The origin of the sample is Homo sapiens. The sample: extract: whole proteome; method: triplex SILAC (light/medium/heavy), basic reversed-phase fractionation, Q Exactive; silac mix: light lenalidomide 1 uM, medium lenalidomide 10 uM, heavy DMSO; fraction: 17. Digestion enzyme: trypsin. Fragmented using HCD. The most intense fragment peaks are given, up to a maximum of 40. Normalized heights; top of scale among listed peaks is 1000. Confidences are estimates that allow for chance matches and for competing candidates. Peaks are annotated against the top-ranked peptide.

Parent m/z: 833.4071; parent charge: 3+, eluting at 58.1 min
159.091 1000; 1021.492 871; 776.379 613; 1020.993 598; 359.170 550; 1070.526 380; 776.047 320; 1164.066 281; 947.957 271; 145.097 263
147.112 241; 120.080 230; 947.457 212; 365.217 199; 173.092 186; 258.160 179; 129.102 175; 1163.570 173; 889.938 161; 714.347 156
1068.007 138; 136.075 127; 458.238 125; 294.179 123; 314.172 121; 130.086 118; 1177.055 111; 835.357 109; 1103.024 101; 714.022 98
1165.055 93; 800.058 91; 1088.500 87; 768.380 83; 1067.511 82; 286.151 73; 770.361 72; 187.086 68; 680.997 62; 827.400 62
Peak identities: 120.080: F immonium; 129.102: y1-H2O; 130.086: y1-NH3; 136.075: Y immonium; 145.097: a2; 147.112: y1; 159.091: W immonium; 173.092: b2; 294.179: y2; 359.170: b3; 365.217: y3; 458.238: b4; 714.022: y18³⁺; 714.347: y6; 768.380: y13²⁺; 776.047: y19³⁺; 776.379: y19³⁺ 13C; 827.400: precursor-H2O³⁺; 835.357: b7; 889.938: y15²⁺; 947.457: y16²⁺; 947.957: y16²⁺ 13C; 1020.993: y17²⁺; 1021.492: y17²⁺ 13C; 1067.511: b18²⁺; 1068.007: b18²⁺ 13C; 1070.526: y18²⁺; 1088.500: y10; 1103.024: b19²⁺; 1163.570: y19²⁺; 1164.066: y19²⁺ 13C
Rank 1: TAWVFDDKYKRPGYGAYDAFK, firm, 99%
Matched intensity: 90%; Source protein: Eukaryotic translation initiation factor 2 subunit 1 (EIF2S1, P05198); Protein positions: 134-154; Taxon: Homo sapiens